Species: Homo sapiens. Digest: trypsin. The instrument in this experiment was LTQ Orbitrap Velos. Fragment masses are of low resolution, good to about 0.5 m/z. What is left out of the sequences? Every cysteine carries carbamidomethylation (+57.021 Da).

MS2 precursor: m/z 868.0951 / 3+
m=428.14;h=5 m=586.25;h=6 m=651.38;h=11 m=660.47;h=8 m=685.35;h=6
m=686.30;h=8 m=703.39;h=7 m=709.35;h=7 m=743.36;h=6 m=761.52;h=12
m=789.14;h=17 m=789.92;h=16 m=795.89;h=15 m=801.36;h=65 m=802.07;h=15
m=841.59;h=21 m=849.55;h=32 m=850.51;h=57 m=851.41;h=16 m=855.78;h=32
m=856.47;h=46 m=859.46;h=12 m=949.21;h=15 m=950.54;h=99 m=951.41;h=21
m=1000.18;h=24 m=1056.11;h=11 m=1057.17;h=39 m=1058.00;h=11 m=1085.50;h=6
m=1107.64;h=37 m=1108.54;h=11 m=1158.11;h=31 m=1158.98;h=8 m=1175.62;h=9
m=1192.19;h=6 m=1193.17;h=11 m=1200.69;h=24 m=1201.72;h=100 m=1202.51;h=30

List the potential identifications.
SLSTTNVFACSDR[Label:13C(6)15N(4)]PTVIYSSNHK[Label:13C(6)15N(2)] (prob. 99%)

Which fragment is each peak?
  586.25 b6-H2O
  651.38 y11-H2O^2
  660.47 y11^2
  685.35 b7-H2O
  686.30 b7-NH3
  703.39 b7
  743.36 y6
  761.52 y13^2
  801.36 y21^3
  841.59 y14^2
  850.51 b8
  851.41 b8 isotope
  856.47 y7
  950.54 y16^2
  1000.18 y17^2
  1057.17 y18^2
  1107.64 y19^2
  1158.11 y20^2
  1201.72 y21^2